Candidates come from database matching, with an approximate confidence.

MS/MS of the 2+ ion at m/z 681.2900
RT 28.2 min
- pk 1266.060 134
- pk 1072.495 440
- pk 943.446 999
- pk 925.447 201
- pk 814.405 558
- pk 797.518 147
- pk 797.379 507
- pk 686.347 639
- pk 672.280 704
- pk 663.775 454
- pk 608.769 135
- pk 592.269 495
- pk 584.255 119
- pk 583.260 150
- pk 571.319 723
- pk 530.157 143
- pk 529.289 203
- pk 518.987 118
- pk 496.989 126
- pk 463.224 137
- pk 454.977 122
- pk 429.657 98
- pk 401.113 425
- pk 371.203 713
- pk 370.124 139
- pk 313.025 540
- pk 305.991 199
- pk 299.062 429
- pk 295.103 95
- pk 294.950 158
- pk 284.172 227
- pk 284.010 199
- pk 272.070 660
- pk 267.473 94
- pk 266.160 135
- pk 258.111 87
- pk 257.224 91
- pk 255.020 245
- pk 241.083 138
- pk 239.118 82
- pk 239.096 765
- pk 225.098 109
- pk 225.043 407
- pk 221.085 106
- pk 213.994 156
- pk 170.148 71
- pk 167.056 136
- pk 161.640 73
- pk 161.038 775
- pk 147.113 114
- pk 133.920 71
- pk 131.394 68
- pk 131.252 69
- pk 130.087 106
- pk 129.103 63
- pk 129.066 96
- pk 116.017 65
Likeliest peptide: C(cam)QEEQDSLSHK with an M+1 precursor (prob. 0.85)
Molecular formula: C53H85N17O23S
Monoisotopic mass: 1359.5725 Da
Cleavages seen: 8 of 10
What each peak is:
943.446 → y8
571.319 → y5
371.203 → y3
672.280 → precursor-NH3(2+)
272.070 → b2-NH3
686.347 → y6
814.405 → y7
797.379 → y7-NH3
592.269 → y10-NH3(2+)
1072.495 → y9
401.113 → b3-NH3
284.172 → y2
925.447 → y8-H2O
530.157 → b4-NH3
463.224 → y8-H2O(2+)
266.160 → y2-H2O
147.113 → y1
225.098 → internal-SH
130.087 → y1-NH3
258.111 → internal-QE
129.103 → y1-H2O

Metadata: Taxon: Homo sapiens. Digested with trypsin. Note that fragmentation was by HCD.